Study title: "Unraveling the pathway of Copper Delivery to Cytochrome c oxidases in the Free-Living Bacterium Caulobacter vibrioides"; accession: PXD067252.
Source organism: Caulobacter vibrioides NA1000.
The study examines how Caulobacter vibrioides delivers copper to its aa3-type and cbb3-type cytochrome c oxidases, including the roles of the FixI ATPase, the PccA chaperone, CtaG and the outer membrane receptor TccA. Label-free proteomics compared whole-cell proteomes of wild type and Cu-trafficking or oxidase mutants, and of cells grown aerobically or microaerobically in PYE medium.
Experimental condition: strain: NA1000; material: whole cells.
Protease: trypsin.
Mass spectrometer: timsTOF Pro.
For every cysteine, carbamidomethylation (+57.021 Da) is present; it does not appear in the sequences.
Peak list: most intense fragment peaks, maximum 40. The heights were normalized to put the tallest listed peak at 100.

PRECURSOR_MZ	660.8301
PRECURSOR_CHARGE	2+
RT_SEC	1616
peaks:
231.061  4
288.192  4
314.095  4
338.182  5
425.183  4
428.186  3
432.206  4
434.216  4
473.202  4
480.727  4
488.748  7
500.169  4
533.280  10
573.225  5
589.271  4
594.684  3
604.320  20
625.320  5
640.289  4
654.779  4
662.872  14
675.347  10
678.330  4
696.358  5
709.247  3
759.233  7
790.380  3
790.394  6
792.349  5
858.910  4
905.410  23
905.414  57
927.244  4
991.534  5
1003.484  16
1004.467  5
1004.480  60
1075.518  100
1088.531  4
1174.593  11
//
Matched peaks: internal DD = 231.06 | b7++ = 338.18 | b4 = 434.22 | b5 = 533.28 | b6 = 604.32 | b7 = 675.35 | b8 = 790.38 | b9 = 905.41 | b10 = 1004.48 | b11 = 1075.52 | b12 = 1174.59
Putative peptide: RYGGVAADDVAVAG, high, 99%
PTMs: none; Chemical formula: C56H89N17O20; Matched intensity: 55%; Bonds covered: 9 of 13; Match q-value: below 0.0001; Protein: Isoprenyl transferase (uppS, Q9A707); Taxon: Caulobacter vibrioides